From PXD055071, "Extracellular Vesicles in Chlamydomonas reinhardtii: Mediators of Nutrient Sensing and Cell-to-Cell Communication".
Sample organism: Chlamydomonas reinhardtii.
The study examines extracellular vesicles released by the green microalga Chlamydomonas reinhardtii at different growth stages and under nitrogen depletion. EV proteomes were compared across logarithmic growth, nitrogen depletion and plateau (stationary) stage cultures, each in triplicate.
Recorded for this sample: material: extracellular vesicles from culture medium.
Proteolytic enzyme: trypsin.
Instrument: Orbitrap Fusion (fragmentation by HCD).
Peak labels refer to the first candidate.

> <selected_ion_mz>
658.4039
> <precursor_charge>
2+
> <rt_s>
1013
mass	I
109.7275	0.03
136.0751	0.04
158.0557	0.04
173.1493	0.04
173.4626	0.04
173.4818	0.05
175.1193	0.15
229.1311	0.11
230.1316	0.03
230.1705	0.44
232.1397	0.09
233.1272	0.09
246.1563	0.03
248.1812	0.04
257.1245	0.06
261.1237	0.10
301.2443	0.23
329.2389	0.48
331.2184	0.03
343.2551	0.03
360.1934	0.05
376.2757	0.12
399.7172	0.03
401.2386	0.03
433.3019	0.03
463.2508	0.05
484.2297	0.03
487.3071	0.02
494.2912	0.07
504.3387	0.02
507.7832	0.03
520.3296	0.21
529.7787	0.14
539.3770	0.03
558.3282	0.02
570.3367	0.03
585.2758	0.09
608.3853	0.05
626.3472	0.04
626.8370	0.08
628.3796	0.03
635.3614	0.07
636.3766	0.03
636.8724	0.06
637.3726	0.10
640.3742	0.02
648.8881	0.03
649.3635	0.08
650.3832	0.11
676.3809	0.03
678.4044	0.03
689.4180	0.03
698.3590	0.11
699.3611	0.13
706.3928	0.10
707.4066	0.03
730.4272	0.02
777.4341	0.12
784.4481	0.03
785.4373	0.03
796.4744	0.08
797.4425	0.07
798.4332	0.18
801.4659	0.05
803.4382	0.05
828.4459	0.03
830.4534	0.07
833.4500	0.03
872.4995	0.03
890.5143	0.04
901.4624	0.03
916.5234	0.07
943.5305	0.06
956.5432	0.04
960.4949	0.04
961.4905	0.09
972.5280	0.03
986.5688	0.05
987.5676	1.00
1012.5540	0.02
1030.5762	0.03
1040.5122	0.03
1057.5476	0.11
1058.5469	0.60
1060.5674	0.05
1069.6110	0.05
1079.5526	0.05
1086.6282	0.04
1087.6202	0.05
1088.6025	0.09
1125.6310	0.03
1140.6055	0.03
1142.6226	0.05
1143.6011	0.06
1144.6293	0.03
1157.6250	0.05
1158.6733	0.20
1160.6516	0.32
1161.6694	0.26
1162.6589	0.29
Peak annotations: y1 at 376.2757 | y3 at 520.3296 | y4 at 635.3614 | y5 at 706.3928 | y6 at 777.4341 | y7 at 890.5143 | y8 at 987.5676 | y8++ at 494.2912 | b1 at 329.2389 | b3 at 539.3770 | b6 at 796.4744 | y7-H2O at 872.4995 | a1 at 301.2443 | intact tag at 230.1705
Leading candidate: [TMT6plex]-VPLAADGSK[TMT6plex] (confidence 99%)
PTMs: a TMT 6/10/11-plex tag on the N-terminus and a TMT 6/10/11-plex tag on K9
Formula: C53[13C]8H104N12[15N]2O17
Monoisotopic mass: 1314.7913 Da
Precursor error: +1.5 ppm
Matched intensity: 34%
From protein: Beta-adaptin appendage C-terminal subdomain domain-containing protein (CHLRE_11g478156v5, A0A2K3D8H2)
Taxon: Chlamydomonas reinhardtii
Neutral mass: 1314.793 Da
Stretches of unproven order: G7-S8